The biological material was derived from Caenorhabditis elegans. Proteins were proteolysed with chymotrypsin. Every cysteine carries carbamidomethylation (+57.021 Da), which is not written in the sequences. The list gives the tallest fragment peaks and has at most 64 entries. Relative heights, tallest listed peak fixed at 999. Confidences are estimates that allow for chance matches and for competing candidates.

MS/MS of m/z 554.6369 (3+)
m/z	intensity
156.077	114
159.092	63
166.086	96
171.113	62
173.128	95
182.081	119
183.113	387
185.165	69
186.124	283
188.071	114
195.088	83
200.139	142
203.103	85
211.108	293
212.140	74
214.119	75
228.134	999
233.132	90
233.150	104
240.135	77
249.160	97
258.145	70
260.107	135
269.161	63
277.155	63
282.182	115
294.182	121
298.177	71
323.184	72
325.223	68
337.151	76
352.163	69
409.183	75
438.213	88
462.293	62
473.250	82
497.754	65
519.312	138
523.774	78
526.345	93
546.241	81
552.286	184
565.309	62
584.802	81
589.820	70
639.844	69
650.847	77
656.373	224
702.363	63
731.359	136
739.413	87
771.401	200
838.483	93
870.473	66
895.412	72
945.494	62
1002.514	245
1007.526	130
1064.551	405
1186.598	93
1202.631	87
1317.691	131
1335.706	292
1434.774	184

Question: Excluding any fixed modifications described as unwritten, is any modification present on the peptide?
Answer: No, none to report.

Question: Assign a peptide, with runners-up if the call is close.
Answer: LNVGTIGHVDHGKTTL (almost certain)

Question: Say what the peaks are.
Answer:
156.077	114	?
159.092	63	?
166.086	96	?
171.113	62	internal-IG
173.128	95	?
182.081	119	?
183.113	387	?
185.165	69	?
186.124	283	internal-GK
188.071	114	?
195.088	83	internal-GH
200.139	142	a2
203.103	85	internal-TT
211.108	293	b2-NH3
212.140	74	?
214.119	75	internal-NV
228.134	999	b2
233.132	90	?
233.150	104	y2
240.135	77	internal-VGT-H2O
249.160	97	?
258.145	70	internal-VGT
260.107	135	?
269.161	63	?
277.155	63	?
282.182	115	?
294.182	121	?
298.177	71	?
323.184	72	internal-HGK
325.223	68	?
337.151	76	?
352.163	69	internal-HVD
409.183	75	internal-GHVD
438.213	88	internal-DHGK
462.293	62	y4
473.250	82	?
497.754	65	?
519.312	138	y5
523.774	78	y10-H2O(2+)
526.345	93	?
546.241	81	?
552.286	184	?
565.309	62	?
584.802	81	?
589.820	70	?
639.844	69	y12(2+)
650.847	77	?
656.373	224	y6
702.363	63	?
731.359	136	?
739.413	87	?
771.401	200	y7
838.483	93	?
870.473	66	y8
895.412	72	?
945.494	62	?
1002.514	245	?
1007.526	130	y9
1064.551	405	y10
1186.598	93	?
1202.631	87	?
1317.691	131	y13-H2O
1335.706	292	y13
1434.774	184	y14

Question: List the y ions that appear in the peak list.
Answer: y2, y4, y5, y6, y7, y8, y9, y10, y12, y13 and y14.